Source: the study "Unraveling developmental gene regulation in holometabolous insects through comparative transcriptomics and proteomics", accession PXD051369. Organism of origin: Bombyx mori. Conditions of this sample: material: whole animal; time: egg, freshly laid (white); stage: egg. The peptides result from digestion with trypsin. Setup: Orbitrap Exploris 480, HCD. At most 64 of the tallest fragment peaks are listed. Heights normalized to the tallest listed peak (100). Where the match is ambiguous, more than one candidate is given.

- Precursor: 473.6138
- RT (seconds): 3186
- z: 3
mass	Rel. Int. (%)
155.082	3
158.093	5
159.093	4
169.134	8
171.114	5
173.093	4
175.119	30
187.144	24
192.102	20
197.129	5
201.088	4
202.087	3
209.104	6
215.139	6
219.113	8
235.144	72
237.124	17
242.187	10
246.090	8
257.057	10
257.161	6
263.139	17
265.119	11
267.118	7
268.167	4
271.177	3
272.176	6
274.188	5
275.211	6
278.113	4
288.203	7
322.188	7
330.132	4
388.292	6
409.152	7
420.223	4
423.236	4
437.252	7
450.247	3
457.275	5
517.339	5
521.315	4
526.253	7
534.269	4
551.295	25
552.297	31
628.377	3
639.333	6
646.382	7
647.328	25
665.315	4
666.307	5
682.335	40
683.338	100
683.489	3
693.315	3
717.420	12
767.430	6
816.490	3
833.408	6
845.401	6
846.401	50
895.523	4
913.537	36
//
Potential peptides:
  YTLKPVAEELKK | 99%
Molecular formula: C66H111N15O19
Calculated mass: 1417.8181 Da
Precursor error: +1.1 ppm
Share of listed intensity explained: 15%
Bonds covered: 9 of 11
Observed mass: 1417.820 Da
Peak assignments:
237.124 → a(2)+
265.119 → b(2)+
275.211 → y(2)+
388.292 → y(3)+
457.275 → y(8)++
517.339 → y(4)+
521.315 → y(9)++
628.377 → y(5)-H2O+
646.382 → y(5)+
717.420 → y(6)+
816.490 → y(7)+
895.523 → y(8)-H2O+
913.537 → y(8)+